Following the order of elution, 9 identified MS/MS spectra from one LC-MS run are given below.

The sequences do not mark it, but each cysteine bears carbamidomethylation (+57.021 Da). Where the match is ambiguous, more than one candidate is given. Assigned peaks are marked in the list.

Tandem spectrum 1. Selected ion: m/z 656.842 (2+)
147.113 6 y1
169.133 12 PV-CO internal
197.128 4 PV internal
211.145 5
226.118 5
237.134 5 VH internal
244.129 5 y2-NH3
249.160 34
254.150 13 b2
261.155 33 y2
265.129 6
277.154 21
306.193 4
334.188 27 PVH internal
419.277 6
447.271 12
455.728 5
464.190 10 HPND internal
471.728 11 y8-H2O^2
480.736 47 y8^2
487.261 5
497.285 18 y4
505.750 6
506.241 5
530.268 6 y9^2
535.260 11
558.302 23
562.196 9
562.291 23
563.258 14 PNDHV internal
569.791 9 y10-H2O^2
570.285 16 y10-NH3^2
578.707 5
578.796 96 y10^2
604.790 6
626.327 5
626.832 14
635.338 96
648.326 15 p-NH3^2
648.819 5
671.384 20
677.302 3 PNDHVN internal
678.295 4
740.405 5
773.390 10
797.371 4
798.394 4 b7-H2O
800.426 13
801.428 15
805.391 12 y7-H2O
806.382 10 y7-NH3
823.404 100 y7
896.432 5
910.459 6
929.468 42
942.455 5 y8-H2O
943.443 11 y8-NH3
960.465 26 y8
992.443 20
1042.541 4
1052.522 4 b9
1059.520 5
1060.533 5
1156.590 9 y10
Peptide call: [Carbamyl]-IPVHPNDHVNK
Reliability: confident
Chemical formula: C57H89N19O17
Intensity explained: 53%
Measured neutral mass: 1311.669 Da

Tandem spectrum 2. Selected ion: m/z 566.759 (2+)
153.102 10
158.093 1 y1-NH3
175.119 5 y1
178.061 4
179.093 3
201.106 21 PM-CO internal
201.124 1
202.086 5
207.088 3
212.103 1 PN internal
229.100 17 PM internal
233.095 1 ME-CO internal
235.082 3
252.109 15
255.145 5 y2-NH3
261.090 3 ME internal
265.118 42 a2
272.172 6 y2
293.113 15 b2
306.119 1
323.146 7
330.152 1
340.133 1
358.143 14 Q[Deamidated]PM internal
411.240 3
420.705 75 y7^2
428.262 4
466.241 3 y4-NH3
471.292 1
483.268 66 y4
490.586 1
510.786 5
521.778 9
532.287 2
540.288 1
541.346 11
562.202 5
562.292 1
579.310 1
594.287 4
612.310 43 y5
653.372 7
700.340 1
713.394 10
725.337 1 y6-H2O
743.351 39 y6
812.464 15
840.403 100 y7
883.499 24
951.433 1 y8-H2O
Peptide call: YQ[Deamidated]PMEPNPR
Reliability: confident
Chemical formula: C49H73N13O16S
Intensity explained: 74%
Measured neutral mass: 1131.503 Da

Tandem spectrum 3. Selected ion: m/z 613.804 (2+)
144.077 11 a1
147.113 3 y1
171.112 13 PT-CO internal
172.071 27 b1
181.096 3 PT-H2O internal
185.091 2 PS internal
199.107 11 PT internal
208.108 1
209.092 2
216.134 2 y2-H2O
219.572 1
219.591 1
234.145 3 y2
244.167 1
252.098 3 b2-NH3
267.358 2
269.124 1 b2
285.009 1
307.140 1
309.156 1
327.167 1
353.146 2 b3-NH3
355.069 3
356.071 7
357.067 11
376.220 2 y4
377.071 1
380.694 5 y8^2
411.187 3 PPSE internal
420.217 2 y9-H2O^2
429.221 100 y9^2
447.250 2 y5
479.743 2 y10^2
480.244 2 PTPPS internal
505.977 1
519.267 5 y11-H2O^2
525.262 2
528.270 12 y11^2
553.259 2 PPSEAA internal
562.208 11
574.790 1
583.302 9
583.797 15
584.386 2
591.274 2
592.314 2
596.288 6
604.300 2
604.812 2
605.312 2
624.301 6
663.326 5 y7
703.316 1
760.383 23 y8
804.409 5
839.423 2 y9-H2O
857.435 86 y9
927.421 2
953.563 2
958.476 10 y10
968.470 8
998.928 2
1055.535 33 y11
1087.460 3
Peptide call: [Carbamyl]-QPTPPSEAAASK
Reliability: confident
Chemical formula: C51H83N15O20
Intensity explained: 76%
Measured neutral mass: 1225.593 Da

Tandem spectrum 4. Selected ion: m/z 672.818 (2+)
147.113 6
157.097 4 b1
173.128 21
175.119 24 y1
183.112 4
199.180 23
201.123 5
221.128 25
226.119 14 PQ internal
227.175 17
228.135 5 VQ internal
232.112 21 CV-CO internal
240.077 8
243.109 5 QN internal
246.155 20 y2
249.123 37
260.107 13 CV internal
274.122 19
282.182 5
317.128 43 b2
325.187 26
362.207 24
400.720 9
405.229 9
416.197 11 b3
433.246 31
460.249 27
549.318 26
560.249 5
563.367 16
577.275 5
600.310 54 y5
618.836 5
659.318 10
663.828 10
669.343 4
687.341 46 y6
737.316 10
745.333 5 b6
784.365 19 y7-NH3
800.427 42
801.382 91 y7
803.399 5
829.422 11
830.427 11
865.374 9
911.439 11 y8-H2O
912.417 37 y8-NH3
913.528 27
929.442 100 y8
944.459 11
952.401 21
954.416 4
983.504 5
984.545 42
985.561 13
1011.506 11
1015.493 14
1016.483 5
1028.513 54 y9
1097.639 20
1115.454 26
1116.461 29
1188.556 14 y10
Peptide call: [Carbamyl]-LCVQNSPQEAR
Reliability: confident
Chemical formula: C53H89N19O20S
Intensity explained: 46%
Measured neutral mass: 1343.621 Da

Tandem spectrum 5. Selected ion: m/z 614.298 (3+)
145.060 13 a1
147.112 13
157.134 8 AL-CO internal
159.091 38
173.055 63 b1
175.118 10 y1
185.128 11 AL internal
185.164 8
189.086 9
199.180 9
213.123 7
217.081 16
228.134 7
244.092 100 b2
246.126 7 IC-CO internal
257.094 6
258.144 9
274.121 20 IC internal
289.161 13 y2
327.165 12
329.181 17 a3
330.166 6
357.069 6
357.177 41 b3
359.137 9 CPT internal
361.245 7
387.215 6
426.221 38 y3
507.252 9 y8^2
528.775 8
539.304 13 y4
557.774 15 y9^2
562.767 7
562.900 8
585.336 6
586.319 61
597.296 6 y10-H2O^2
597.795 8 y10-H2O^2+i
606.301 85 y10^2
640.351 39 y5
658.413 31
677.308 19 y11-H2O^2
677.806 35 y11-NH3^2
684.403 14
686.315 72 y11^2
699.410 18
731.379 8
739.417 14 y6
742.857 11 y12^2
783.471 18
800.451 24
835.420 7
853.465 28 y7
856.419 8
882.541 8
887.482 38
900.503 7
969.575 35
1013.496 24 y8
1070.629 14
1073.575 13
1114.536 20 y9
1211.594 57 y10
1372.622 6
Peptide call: [Carbamyl]-EALICPTCNVTIHNR
Reliability: confident
Chemical formula: C75H125N25O25S2
Intensity explained: 62%
Measured neutral mass: 1839.872 Da

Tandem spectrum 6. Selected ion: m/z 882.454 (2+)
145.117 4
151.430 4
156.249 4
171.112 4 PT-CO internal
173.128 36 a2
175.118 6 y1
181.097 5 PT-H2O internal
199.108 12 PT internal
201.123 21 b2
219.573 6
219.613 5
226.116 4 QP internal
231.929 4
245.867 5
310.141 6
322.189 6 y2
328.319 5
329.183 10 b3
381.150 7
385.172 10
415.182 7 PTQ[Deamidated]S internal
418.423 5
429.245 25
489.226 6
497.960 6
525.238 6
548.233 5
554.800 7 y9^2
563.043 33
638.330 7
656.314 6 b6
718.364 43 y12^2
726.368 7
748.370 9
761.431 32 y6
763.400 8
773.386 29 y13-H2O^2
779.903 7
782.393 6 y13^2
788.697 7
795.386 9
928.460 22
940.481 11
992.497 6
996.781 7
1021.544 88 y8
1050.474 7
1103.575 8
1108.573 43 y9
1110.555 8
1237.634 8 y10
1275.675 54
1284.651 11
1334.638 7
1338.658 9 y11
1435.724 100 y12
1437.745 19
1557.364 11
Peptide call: TVQPTQ[Deamidated]SPYPTQLFR
Reliability: confident
Chemical formula: C80H122N20O25
Intensity explained: 56%
Measured neutral mass: 1762.893 Da

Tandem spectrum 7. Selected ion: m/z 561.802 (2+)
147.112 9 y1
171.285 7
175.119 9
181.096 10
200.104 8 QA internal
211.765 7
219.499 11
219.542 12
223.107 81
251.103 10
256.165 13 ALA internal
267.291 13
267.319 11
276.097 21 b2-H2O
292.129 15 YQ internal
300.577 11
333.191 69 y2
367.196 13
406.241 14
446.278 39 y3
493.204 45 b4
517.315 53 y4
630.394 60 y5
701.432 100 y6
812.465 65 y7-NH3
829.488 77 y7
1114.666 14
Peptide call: [Carbamyl]-SYQALALWK
Reliability: confident
Chemical formula: C53H79N13O14
Intensity explained: 72%
Measured neutral mass: 1121.589 Da

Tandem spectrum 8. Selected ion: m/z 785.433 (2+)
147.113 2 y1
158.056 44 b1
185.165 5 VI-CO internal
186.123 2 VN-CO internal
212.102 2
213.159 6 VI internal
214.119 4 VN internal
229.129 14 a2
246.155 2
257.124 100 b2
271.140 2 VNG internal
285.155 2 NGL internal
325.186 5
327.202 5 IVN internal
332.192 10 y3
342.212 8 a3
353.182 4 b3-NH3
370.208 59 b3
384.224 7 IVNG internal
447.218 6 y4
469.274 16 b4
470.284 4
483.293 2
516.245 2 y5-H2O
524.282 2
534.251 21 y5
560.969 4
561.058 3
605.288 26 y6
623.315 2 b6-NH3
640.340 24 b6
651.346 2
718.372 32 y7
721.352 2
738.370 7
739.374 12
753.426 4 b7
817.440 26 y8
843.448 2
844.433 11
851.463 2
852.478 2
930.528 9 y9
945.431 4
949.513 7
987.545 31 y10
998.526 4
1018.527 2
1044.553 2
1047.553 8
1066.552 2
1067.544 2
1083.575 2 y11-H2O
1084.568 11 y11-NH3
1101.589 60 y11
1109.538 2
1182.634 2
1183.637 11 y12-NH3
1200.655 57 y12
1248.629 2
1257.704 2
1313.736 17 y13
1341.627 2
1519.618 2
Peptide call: [Carbamyl]-NVIVNGLVLASDGQK
Reliability: confident
Chemical formula: C67H116N20O23
Intensity explained: 86%
Measured neutral mass: 1568.851 Da

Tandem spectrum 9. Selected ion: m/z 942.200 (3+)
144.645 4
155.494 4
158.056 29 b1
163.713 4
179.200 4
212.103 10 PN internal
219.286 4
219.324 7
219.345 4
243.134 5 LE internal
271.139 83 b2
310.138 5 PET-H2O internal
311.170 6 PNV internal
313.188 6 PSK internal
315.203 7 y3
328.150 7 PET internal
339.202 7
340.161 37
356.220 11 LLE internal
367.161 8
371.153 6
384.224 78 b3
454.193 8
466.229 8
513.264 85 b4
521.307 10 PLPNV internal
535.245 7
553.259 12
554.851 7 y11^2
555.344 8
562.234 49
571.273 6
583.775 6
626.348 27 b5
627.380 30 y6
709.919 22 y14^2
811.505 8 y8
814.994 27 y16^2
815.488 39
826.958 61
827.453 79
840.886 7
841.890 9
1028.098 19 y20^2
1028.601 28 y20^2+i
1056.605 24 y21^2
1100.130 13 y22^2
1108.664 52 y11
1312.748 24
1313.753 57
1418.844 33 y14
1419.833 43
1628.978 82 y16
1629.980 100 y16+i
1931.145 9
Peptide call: [Carbamyl]-NLLEISGPETVPLPNVPSIALPSKPAK
Reliability: confident
Chemical formula: C128H214N32O39
Intensity explained: 61%
Measured neutral mass: 2823.578 Da

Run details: Sample: Homo sapiens. Recorded for this sample: strain: NB4; material: cells; medium: RPMI-1640; method: label-free nanoLC-MS/MS, Q Exactive, Top10 HCD. The digestion used trypsin. Note that fragmentation was by HCD.